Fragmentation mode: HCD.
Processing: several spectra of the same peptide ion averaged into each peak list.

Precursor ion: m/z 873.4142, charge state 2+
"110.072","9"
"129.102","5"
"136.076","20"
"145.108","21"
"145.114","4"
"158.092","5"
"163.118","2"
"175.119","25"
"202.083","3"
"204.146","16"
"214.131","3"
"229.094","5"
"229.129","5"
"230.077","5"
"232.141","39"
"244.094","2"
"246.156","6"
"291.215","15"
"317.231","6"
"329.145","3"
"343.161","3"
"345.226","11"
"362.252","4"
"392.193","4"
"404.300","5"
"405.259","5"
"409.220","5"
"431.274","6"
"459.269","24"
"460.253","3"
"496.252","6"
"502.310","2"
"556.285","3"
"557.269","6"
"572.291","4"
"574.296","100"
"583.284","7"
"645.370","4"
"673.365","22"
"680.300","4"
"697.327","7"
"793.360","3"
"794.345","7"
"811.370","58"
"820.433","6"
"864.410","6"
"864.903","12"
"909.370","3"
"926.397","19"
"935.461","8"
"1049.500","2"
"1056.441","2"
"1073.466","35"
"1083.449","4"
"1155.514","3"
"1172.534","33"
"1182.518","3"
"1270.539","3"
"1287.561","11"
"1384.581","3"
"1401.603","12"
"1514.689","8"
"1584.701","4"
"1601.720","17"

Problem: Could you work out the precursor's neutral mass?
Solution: The calculation (m/z − 1.00728) × 2 returns 1744.814 Da.

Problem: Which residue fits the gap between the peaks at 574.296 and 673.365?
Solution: For a gap of 99.069, the match is valine (V), with residue mass 99.068.

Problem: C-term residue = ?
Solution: It is arginine (R).

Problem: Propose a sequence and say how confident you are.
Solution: (itraq4)-SLNDVFDNNSSYAR, 0.99

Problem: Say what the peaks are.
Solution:
Imm-Y	136.076
tag ion	145.108
y1-NH3	158.092
y1	175.119
int. NS	202.083
a1	204.146
int. NN	229.094
y2-NH3	229.129
int. ND	230.077
b1	232.141
y2	246.156
a2	317.231
int. NDV	329.145
int. LND	343.161
b2	345.226
y3-NH3	392.193
y3	409.220
a3	431.274
b3	459.269
y4	496.252
b4-H2O	556.285
b4-NH3	557.269
b4	574.296
y5	583.284
a5	645.370
b5	673.365
y6-NH3	680.300
y6	697.327
y7-H2O	793.360
y7-NH3	794.345
y7	811.370
b6	820.433
precursor-H2O++	864.410
precursor-NH3++	864.903
y8-NH3	909.370
y8	926.397
b7	935.461
b8	1049.500
y9-NH3	1056.441
y9	1073.466
y10-NH3	1155.514
y10	1172.534
y11-NH3	1270.539
y11	1287.561
y12-NH3	1384.581
y12	1401.603
y13	1514.689

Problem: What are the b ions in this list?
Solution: b1, b2, b3, b4, b5, b6, b7 and b8.